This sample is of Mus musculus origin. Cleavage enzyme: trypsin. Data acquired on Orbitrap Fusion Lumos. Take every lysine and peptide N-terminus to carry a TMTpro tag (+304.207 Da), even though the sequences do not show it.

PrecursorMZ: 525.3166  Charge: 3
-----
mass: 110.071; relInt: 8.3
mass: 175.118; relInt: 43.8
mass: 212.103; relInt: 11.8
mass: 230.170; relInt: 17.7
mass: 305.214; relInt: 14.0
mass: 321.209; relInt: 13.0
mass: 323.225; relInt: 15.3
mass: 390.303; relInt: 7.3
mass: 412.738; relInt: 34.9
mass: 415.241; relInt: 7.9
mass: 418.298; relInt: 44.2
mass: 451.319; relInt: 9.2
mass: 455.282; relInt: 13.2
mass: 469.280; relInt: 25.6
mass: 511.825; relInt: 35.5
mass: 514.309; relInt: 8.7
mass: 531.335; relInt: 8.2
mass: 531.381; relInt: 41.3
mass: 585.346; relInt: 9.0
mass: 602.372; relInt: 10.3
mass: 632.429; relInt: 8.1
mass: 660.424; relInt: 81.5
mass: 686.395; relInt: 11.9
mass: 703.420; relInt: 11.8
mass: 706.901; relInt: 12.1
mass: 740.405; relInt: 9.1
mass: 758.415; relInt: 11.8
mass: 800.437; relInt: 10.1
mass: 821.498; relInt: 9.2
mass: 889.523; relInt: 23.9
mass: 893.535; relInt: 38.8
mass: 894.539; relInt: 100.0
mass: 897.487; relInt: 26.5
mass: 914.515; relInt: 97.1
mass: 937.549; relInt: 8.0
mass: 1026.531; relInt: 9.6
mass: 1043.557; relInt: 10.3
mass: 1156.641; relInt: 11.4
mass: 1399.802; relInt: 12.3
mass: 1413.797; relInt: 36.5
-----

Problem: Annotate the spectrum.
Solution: 914.515 is y8, 660.424 is b3, 418.298 is b1, 175.118 is y1, 531.381 is b2, 897.487 is y8-NH3, 305.214 is intact tag, 686.395 is y6-NH3, 703.420 is y6, 212.103 is int(PN), 1156.641 is y10, 1043.557 is y9, 602.372 is y5, 800.437 is y7-NH3, 1026.531 is y9-NH3, 585.346 is y5-NH3, 514.309 is y4-NH3, 531.335 is y4, 632.429 is a3, 415.241 is y3-NH3, 390.303 is a1

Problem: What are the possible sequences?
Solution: LIEPNTAVTRR (0.99)

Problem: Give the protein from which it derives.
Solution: 4-hydroxy-2-oxoglutarate aldolase, mitochondrial (Hoga1, Q9DCU9), residues 266 to 276.

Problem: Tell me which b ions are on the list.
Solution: b1, b2 and b3.

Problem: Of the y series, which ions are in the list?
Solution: y1, y4, y5, y6, y8, y9 and y10.

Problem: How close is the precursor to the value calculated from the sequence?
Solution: m/z (calc) = 525.3164; error = +0.5 ppm.